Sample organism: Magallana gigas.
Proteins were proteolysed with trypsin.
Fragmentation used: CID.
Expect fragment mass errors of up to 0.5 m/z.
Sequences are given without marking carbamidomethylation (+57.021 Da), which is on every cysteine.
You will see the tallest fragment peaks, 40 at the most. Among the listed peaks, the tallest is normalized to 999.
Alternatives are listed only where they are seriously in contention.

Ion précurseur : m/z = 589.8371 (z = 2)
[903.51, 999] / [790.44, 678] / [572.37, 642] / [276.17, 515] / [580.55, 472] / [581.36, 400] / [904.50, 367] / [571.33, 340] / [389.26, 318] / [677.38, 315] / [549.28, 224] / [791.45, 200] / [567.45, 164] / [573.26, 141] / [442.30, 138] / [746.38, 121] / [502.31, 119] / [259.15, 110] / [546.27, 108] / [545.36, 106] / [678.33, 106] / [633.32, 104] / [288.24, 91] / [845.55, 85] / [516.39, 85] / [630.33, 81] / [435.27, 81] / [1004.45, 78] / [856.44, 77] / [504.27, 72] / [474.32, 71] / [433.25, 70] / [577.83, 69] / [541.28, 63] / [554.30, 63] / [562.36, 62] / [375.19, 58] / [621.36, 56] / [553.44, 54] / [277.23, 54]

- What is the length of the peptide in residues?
  Length: 9 residues.

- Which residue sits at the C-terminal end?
  R, arginine.

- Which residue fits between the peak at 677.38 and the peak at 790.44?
  The distance between the peaks is 113.06, which fits the residue mass of leucine or isoleucine (L/I), 113.08.

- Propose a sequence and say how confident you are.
  FQILQNFIR
Match probability: 99%
Alternatives: none found

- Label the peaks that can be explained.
  259.15 b2-17, 276.17 b2, 288.24 y2, 389.26 b3, 435.27 y3, 474.32 a4, 502.31 b4, 516.39 y8^2, 549.28 y4, 580.55 precursor-18^2, 630.33 b5, 677.38 y5, 678.33 y5+i, 790.44 y6, 791.45 y6+i, 903.51 y7, 904.50 y7+i, 1004.45 b8

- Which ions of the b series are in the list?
  b2, b3, b4, b5 and b8.

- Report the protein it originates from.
  MACPF domain-containing protein (A0A8W8IH43), residues 790 to 798.

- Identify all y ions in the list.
  y2, y3, y4, y5, y6, y7 and y8.